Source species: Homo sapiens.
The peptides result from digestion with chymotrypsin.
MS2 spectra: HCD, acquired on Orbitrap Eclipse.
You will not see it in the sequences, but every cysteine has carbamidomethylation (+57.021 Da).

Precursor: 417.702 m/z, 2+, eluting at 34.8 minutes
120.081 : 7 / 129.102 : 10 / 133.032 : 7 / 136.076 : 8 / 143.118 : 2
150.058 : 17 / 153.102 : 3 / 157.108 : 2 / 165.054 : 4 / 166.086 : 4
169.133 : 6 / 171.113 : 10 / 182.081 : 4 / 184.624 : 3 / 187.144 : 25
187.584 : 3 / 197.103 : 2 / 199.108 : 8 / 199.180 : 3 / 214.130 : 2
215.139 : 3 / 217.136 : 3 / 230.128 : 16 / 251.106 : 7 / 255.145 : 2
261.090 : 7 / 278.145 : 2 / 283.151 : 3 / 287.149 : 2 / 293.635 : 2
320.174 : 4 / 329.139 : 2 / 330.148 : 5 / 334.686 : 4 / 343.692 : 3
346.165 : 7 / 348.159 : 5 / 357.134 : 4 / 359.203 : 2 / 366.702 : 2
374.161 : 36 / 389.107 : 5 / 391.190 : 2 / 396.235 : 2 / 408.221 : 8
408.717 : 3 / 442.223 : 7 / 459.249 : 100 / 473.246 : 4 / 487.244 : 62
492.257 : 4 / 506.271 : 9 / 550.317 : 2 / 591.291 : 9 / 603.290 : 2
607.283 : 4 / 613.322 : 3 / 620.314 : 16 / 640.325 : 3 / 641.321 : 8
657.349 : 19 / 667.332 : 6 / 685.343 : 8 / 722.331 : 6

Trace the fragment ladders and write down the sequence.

The neutral mass is 833.389 Da for the 2+ precursor at m/z 417.702.

The y series goes from the C-terminus, and its starting value is water plus a proton (19.018):
y1 150.058: +131.040 = M
y2 251.106: +101.048 = T
y3 348.159: +97.053 = P
Interval from the last y ion to the full peptide (MH+): 486.24 = a gap (residues unknown)

For the b series, read from the N-terminus and start from a proton (1.007):
b2 214.130: +213.123 = a gap, perhaps G + R, or N + V
b3 374.161: +160.031 = C(+57.02)
b4 487.244: +113.083 = L/I
b6 685.343: +198.099 = a gap, perhaps P + T
Gap from the last b ion to MH+ - H2O: 131.04 = M

Result: (213.123 Da)CLPTM, incomplete where a mass is shown. Any L could be I.

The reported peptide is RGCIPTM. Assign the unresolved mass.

213.123 Da is RG, whose residues add up to 213.123.
Peptide mass: 833.389 Da (calculated).

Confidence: very high, 99%
Identified fragments:
459.249 a4
487.244 b4
374.161 b3
657.349 a6
150.058 y1
685.343 b6
346.165 a3
251.106 y2
667.332 b6-H2O
348.159 y3
330.148 y3-H2O
357.134 b3-NH3
197.103 b2-NH3
214.130 b2